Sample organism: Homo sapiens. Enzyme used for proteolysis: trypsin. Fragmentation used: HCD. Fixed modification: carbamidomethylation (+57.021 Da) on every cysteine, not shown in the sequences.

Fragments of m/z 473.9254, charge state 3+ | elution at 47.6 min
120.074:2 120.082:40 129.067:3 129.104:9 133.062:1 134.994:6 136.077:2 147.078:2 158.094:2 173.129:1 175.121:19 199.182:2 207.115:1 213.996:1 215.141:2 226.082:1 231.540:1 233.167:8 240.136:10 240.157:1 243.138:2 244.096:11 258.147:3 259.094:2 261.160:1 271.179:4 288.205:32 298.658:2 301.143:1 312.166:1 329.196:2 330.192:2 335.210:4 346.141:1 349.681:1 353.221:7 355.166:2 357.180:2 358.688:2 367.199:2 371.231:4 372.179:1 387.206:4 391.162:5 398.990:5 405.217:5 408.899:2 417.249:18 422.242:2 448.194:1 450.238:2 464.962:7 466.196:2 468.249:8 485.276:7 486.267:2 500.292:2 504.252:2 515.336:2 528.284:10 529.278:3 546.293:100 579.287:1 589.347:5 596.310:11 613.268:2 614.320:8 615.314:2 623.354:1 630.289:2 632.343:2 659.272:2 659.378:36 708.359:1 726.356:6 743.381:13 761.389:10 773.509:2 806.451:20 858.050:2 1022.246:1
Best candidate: EKIN[Deamidated]QFIEEIR (toss-up); EKINQ[Deamidated]FIEEIR (toss-up)
The site of the modification is ambiguous.
Protein: Intraflagellar transport protein 74 homolog (IFT74, Q96LB3); Position in protein: 331-341; Taxon: Homo sapiens
Annotation under the best match: 120.082 (immonium F), 158.094 (y1-NH3), 175.121 (y1), 215.141 (internal IE-CO), 233.167 (internal FI-CO), 240.136 (b2-H2O), 243.138 (internal IE), 244.096 (internal N[Deamidated]Q), 258.147 (b2), 259.094 (internal EE), 261.160 (internal FI), 271.179 (y2-NH3), 288.205 (y2), 298.658 (b5-H2O++), 330.192 (y5++), 353.221 (b3-H2O), 357.180 (internal IN[Deamidated]Q), 371.231 (b3), 372.179 (internal IEE), 391.162 (internal N[Deamidated]QF), 417.249 (y3), 468.249 (parent-NH3+++), 485.276 (internal KIN[Deamidated]Q), 504.252 (internal IN[Deamidated]QF), 528.284 (y4-H2O), 546.293 (y4), 596.310 (b5-H2O), 614.320 (b5), 659.378 (y5), 743.381 (b6-H2O), 761.389 (b6), 806.451 (y6)